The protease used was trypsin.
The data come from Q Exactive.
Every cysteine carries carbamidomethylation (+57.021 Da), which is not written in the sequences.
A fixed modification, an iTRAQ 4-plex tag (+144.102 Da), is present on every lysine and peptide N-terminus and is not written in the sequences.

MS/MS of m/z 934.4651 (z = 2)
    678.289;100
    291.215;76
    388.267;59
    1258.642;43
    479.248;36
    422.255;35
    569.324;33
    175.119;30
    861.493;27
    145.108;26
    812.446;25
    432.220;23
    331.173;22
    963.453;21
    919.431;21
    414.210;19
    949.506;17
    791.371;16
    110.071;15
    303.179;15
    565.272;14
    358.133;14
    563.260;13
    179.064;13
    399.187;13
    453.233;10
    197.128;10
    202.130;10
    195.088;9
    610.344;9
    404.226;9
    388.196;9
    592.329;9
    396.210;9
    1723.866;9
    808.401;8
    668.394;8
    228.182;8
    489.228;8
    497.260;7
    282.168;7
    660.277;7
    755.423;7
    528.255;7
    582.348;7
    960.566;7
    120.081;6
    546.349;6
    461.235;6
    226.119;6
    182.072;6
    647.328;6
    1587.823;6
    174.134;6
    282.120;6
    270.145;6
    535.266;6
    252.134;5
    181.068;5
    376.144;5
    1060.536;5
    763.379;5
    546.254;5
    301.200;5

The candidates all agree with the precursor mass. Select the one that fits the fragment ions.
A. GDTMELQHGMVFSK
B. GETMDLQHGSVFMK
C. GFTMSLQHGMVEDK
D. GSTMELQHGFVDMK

Answer: B

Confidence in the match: 99%
Fragment matches: imm H at 110.071; imm F at 120.081; tag ion at 145.108; a_1 at 174.134; int HG at 195.088; b_1 at 202.130; int HGS at 282.120; y_1 at 291.215; a_2 at 303.179; b_2 at 331.173; a_3 at 404.226; b_3-H2O at 414.210; y_2 at 422.255; b_3 at 432.220; a_4 at 535.266; b_4 at 563.260; y_3 at 569.324; b_5-H2O at 660.277; y_4 at 668.394; b_5 at 678.289; y_5 at 755.423; a_6 at 763.379; b_6 at 791.371; y_6 at 812.446; b_7 at 919.431; y_7 at 949.506; y_8-NH3 at 1060.536